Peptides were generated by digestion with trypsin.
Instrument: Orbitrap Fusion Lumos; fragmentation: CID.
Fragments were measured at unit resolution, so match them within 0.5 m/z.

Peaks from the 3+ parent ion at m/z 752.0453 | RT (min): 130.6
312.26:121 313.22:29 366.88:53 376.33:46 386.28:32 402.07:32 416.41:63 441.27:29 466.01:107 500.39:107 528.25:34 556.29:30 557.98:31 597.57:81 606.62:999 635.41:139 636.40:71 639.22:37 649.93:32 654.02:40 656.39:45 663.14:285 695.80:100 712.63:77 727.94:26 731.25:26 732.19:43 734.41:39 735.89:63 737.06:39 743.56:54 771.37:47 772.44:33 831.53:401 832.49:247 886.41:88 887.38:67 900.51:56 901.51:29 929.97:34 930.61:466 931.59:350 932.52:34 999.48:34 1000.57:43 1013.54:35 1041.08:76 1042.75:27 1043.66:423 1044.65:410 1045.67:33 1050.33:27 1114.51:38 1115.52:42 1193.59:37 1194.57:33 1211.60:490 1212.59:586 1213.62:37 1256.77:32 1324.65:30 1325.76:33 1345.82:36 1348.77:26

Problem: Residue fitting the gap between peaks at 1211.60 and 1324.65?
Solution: Here the gap is 113.05, a match for leucine or isoleucine (L/I) with its residue mass of 113.08.

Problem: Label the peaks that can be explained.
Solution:
312.26  y2
386.28  y6^2+
466.01  b6^2+
500.39  y8^2+
528.25  y4
557.98  y9^2+
597.57  y10-18^2+
606.62  y10^2+
635.41  b3
636.40  b3 isotope
656.39  y5
663.14  y11^2+
712.63  y12^2+
771.37  y6
831.53  b5
832.49  b5 isotope
886.41  y7
930.61  b6
931.59  b6 isotope
999.48  y8
1043.66  b7
1114.51  y9
1193.59  y10-18
1211.60  y10
1324.65  y11

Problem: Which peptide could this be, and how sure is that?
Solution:
1. [TMT6plex]-FEEPVVLPDLDDQTDHR	99%